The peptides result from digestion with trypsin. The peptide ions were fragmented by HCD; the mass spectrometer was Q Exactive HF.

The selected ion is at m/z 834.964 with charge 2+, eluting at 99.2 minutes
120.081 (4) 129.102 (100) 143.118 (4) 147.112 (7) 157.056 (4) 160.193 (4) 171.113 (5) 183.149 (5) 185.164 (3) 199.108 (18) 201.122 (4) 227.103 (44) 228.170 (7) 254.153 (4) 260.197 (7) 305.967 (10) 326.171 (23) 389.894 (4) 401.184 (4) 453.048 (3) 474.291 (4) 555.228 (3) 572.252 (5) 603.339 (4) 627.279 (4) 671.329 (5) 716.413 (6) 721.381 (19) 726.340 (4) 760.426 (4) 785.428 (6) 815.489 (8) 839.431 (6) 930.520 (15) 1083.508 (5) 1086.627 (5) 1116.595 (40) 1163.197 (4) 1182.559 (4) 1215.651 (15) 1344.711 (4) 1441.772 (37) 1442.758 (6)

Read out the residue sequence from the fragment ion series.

The precursor appears at m/z 834.964 with charge 2+; its neutral mass is 1667.913 Da.

The y ions, taken from the C-terminus, build up from water plus a proton (19.018):
y1 147.112: +128.094 = K
y2 260.197: +113.085 = L/I
y4 474.291: +214.094 = a gap that could be D + V
y5 603.339: +129.048 = E
y6 716.413: +113.074 = L/I
y7 815.489: +99.076 = V
y8 930.520: +115.031 = D
y9 1116.595: +186.075 = W
y10 1215.651: +99.056 = V
y11 1344.711: +129.060 = E
y12 1441.772: +97.061 = P
Remaining mass between the last y ion and MH+: 227.15 = a gap that could be A + R, or K + V

These steps get as far as <gap 227.15>PEVWDVLE<gap 214.094>LK, leaving the gaps open. Each L may be isoleucine.

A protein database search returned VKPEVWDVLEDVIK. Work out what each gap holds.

VK accounts for the 227.15 gap (calc. 227.163).
DV accounts for the 214.094 gap (calc. 214.095).
Calculated mass 1667.913 Da; observed 1667.913 Da.

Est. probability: 99%
Marked peaks:
129.102	y1-H2O
147.112	y1
228.170	b2
260.197	y2
326.171	PEV internal
401.184	VWD internal
474.291	y4
603.339	y5
627.279	PEVWD internal
716.413	y6
721.381	y12 2+
726.340	PEVWDV internal
785.428	y13 2+
815.489	y7
930.520	y8
1116.595	y9
1215.651	y10
1344.711	y11
1441.772	y12